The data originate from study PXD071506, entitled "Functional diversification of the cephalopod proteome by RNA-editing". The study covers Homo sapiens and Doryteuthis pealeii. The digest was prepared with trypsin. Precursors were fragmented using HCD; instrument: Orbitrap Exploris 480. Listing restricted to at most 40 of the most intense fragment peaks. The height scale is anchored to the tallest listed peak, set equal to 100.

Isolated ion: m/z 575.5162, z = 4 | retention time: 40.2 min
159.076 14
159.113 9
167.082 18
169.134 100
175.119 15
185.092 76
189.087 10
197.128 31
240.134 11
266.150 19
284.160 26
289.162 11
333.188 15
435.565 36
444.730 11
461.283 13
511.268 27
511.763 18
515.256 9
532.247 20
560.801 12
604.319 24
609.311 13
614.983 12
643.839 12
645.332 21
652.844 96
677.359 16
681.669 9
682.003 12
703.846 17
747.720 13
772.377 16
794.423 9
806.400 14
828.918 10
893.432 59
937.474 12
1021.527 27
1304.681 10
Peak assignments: 175.119 is y1, 289.162 is y2, 532.247 is y4, 645.332 is y5, 444.730 is y7++, 703.846 is y12++, 772.377 is y13++, 515.256 is y13+++, 828.918 is y14++, 614.983 is y16+++, 159.076 is b2
What it could be:
1. ASS[Phospho]MSVLHTSSKDDKLNENR	possible, 50%
2. ASSMS[Phospho]VLHTSSKDDKLNENR	possible, 45%
3. AS[Phospho]SMSVLHTSSKDDKLNENR	unlikely, 5%
The site of the modification is ambiguous.
Observed mass: 2298.036 Da